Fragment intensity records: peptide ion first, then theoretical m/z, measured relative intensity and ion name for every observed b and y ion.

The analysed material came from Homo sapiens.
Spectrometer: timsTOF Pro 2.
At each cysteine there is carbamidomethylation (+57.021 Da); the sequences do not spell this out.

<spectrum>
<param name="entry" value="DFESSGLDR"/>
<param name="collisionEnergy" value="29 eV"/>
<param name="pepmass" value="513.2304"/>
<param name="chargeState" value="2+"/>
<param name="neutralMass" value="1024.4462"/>
<msms>
<p moz="263.103" ab="33" assignment="b2"/>
<p moz="290.146" ab="21" assignment="y2"/>
<p moz="392.145" ab="14" assignment="b3"/>
<p moz="403.230" ab="6" assignment="y3"/>
<p moz="460.251" ab="30" assignment="y4"/>
<p moz="479.177" ab="6" assignment="b4"/>
<p moz="547.283" ab="100" assignment="y5"/>
<p moz="634.315" ab="61" assignment="y6"/>
<p moz="763.358" ab="37" assignment="y7"/>
<p moz="851.342" ab="6" assignment="b8"/>
</msms>
</spectrum>

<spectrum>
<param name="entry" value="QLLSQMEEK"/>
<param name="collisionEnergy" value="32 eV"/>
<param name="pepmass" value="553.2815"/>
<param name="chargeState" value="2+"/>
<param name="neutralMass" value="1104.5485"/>
<msms>
<p moz="276.155" ab="100" assignment="y2"/>
<p moz="355.234" ab="34" assignment="b3"/>
<p moz="405.198" ab="32" assignment="y3"/>
<p moz="536.238" ab="50" assignment="y4"/>
<p moz="664.297" ab="94" assignment="y5"/>
<p moz="751.329" ab="53" assignment="y6"/>
<p moz="830.408" ab="11" assignment="b7"/>
<p moz="864.413" ab="39" assignment="y7"/>
<p moz="977.497" ab="12" assignment="y8"/>
</msms>
</spectrum>

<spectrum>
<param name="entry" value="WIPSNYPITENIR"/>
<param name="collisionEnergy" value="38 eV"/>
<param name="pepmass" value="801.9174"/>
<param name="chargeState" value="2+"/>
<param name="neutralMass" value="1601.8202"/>
<msms>
<p moz="300.171" ab="34" assignment="b2"/>
<p moz="402.246" ab="17" assignment="y3"/>
<p moz="484.255" ab="32" assignment="b4"/>
<p moz="531.289" ab="35" assignment="y4"/>
<p moz="632.336" ab="15" assignment="y5"/>
<p moz="745.420" ab="18" assignment="y6"/>
<p moz="842.473" ab="100" assignment="y7"/>
<p moz="1005.536" ab="15" assignment="y8"/>
<p moz="1119.579" ab="40" assignment="y9"/>
<p moz="1206.611" ab="18" assignment="y10"/>
<p moz="1303.664" ab="69" assignment="y11"/>
</msms>
</spectrum>

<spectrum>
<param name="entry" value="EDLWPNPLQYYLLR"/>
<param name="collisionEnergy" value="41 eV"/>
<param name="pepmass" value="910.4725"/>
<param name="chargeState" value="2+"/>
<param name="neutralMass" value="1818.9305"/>
<msms>
<p moz="245.077" ab="17" assignment="b2"/>
<p moz="358.161" ab="86" assignment="b3"/>
<p moz="544.240" ab="100" assignment="b4"/>
<p moz="564.350" ab="29" assignment="y4"/>
<p moz="641.293" ab="41" assignment="b5"/>
<p moz="727.414" ab="50" assignment="y5"/>
<p moz="855.472" ab="44" assignment="y6"/>
<p moz="968.556" ab="27" assignment="y7"/>
<p moz="1065.609" ab="24" assignment="y8"/>
<p moz="1276.705" ab="27" assignment="y10"/>
</msms>
</spectrum>

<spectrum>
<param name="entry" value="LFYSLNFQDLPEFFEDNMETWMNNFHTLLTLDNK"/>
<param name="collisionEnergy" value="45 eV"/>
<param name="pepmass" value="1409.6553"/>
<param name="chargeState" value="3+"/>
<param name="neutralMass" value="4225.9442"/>
<msms>
<p moz="511.255" ab="81" assignment="b4"/>
<p moz="590.314" ab="60" assignment="y5"/>
<p moz="703.398" ab="74" assignment="y6"/>
<p moz="924.459" ab="49" assignment="y15(2+)"/>
<p moz="1013.509" ab="53" assignment="b8"/>
<p moz="1128.536" ab="100" assignment="b9"/>
</msms>
</spectrum>

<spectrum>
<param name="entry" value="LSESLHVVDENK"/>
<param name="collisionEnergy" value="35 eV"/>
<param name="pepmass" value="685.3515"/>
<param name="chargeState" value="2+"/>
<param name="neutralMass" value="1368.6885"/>
<msms>
<p moz="261.156" ab="68" assignment="y2"/>
<p moz="330.166" ab="71" assignment="b3"/>
<p moz="390.198" ab="48" assignment="y3"/>
<p moz="417.198" ab="16" assignment="b4"/>
<p moz="505.225" ab="68" assignment="y4"/>
<p moz="604.294" ab="100" assignment="y5"/>
<p moz="667.341" ab="60" assignment="b6"/>
<p moz="703.362" ab="98" assignment="y6"/>
<p moz="766.409" ab="76" assignment="b7"/>
<p moz="840.421" ab="35" assignment="y7"/>
<p moz="865.478" ab="60" assignment="b8"/>
<p moz="953.505" ab="100" assignment="y8"/>
<p moz="980.505" ab="16" assignment="b9"/>
<p moz="1040.537" ab="17" assignment="y9"/>
</msms>
</spectrum>

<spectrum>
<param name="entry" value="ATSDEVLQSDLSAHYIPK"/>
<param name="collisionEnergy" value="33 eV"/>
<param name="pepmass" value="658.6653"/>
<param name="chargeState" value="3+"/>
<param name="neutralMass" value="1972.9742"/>
<msms>
<p moz="244.166" ab="45" assignment="y2"/>
<p moz="357.250" ab="49" assignment="y3"/>
<p moz="375.151" ab="26" assignment="b4"/>
<p moz="464.766" ab="55" assignment="y8(2+)"/>
<p moz="504.194" ab="54" assignment="b5"/>
<p moz="520.313" ab="75" assignment="y4"/>
<p moz="522.280" ab="46" assignment="y9(2+)"/>
<p moz="565.796" ab="51" assignment="y10(2+)"/>
<p moz="603.262" ab="51" assignment="b6"/>
<p moz="629.825" ab="67" assignment="y11(2+)"/>
<p moz="657.372" ab="100" assignment="y5"/>
<p moz="686.367" ab="85" assignment="y12(2+)"/>
<p moz="716.346" ab="30" assignment="b7"/>
<p moz="728.409" ab="79" assignment="y6"/>
<p moz="735.901" ab="37" assignment="y13(2+)"/>
<p moz="800.422" ab="42" assignment="y14(2+)"/>
<p moz="809.373" ab="61" assignment="b15(2+)"/>
<p moz="815.441" ab="41" assignment="y7"/>
<p moz="857.936" ab="38" assignment="y15(2+)"/>
<p moz="901.452" ab="24" assignment="y16(2+)"/>
<p moz="928.525" ab="86" assignment="y8"/>
<p moz="1043.552" ab="56" assignment="y9"/>
<p moz="1130.584" ab="11" assignment="y10"/>
<p moz="1258.643" ab="23" assignment="y11"/>
<p moz="1371.727" ab="28" assignment="y12"/>
</msms>
</spectrum>

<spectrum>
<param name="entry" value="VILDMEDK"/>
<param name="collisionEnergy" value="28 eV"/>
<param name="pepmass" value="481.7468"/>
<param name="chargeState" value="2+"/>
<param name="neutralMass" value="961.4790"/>
<msms>
<p moz="262.140" ab="82" assignment="y2"/>
<p moz="391.182" ab="51" assignment="y3"/>
<p moz="441.271" ab="31" assignment="b4"/>
<p moz="522.223" ab="57" assignment="y4"/>
<p moz="637.250" ab="65" assignment="y5"/>
<p moz="750.334" ab="100" assignment="y6"/>
<p moz="863.418" ab="44" assignment="y7"/>
</msms>
</spectrum>

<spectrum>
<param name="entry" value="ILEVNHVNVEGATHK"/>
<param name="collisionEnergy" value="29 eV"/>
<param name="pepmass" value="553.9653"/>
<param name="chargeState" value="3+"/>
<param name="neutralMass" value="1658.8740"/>
<msms>
<p moz="227.175" ab="16" assignment="b2"/>
<p moz="284.172" ab="6" assignment="y2"/>
<p moz="356.218" ab="10" assignment="b3"/>
<p moz="385.219" ab="10" assignment="y3"/>
<p moz="455.286" ab="11" assignment="b4"/>
<p moz="456.257" ab="7" assignment="y4"/>
<p moz="460.253" ab="14" assignment="b8(2+)"/>
<p moz="509.788" ab="7" assignment="b9(2+)"/>
<p moz="513.278" ab="30" assignment="y5"/>
<p moz="546.283" ab="14" assignment="y10(2+)"/>
<p moz="569.329" ab="2" assignment="b5"/>
<p moz="574.309" ab="6" assignment="b10(2+)"/>
<p moz="603.305" ab="27" assignment="y11(2+)"/>
<p moz="642.321" ab="22" assignment="y6"/>
<p moz="652.839" ab="26" assignment="y12(2+)"/>
<p moz="706.388" ab="3" assignment="b6"/>
<p moz="717.360" ab="100" assignment="y13(2+)"/>
<p moz="741.389" ab="13" assignment="y7"/>
<p moz="773.902" ab="57" assignment="y14(2+)"/>
<p moz="855.432" ab="10" assignment="y8"/>
<p moz="919.500" ab="5" assignment="b8"/>
<p moz="954.500" ab="9" assignment="y9"/>
<p moz="1091.559" ab="3" assignment="y10"/>
</msms>
</spectrum>

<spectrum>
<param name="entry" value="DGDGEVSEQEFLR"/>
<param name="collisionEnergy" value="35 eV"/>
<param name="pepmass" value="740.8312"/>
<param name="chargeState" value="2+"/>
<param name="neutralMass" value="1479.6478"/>
<msms>
<p moz="288.083" ab="100" assignment="b3"/>
<p moz="288.203" ab="48" assignment="y2"/>
<p moz="345.104" ab="45" assignment="b4"/>
<p moz="435.271" ab="21" assignment="y3"/>
<p moz="474.147" ab="100" assignment="b5"/>
<p moz="564.314" ab="11" assignment="y4"/>
<p moz="573.215" ab="53" assignment="b6"/>
<p moz="660.247" ab="41" assignment="b7"/>
<p moz="692.373" ab="54" assignment="y5"/>
<p moz="789.290" ab="11" assignment="b8"/>
<p moz="821.415" ab="91" assignment="y6"/>
<p moz="908.447" ab="70" assignment="y7"/>
<p moz="1007.516" ab="49" assignment="y8"/>
<p moz="1136.558" ab="41" assignment="y9"/>
</msms>
</spectrum>